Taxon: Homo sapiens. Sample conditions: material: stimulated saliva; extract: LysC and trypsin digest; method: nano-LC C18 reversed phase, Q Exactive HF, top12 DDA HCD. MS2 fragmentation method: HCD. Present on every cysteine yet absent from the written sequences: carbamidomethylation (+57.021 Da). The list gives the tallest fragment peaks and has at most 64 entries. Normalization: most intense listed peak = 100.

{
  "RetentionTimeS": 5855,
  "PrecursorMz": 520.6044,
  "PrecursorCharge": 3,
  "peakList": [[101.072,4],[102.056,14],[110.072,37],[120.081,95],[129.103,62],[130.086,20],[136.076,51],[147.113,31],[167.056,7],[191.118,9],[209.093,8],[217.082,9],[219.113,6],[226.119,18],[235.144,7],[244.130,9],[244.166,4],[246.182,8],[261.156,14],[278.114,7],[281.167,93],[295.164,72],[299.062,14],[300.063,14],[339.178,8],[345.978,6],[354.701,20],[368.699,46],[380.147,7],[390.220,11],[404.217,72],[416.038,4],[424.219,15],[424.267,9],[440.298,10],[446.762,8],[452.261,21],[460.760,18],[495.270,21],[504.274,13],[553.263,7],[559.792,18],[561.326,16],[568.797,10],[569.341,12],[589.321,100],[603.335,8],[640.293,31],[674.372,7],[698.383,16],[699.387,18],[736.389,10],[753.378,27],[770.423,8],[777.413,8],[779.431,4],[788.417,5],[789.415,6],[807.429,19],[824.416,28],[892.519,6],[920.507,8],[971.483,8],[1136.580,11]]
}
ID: [Gln->pyro-Glu]-QRALHFAISEYNK (prob. 0.99)
Molecular formula: C71H106N20O20; Theoretical neutral mass: 1558.7892 Da; Intensity explained: 76%; Precursor neutral mass: 1558.791 Da; Residues whose order the peaks leave open: Q1-A3
Assignments: 101.072 immonium Q; 102.056 immonium E; 110.072 immonium H; 120.081 immonium F; 129.103 y1-H2O; 130.086 y1-NH3; 136.076 immonium Y; 147.113 y1; 191.118 internal-FA-CO; 217.082 internal-SE; 219.113 internal-FA; 244.130 y2-NH3; 261.156 y2; 278.114 internal-YN; 295.164 b5++; 339.178 b3; 368.699 b6++; 380.147 internal-SEY; 404.217 b7++; 424.219 y3; 424.267 a4; 452.261 b4; 460.760 b8++; 495.270 b9-H2O++; 504.274 b9++; 553.263 y4; 559.792 b10-H2O++; 561.326 a5; 568.797 b10++; 589.321 b5; 640.293 y5; 736.389 b6; 753.378 y6; 779.431 a7; 789.415 b7-H2O; 807.429 b7; 824.416 y7; 892.519 a8; 920.507 b8; 971.483 y8; 1136.580 b10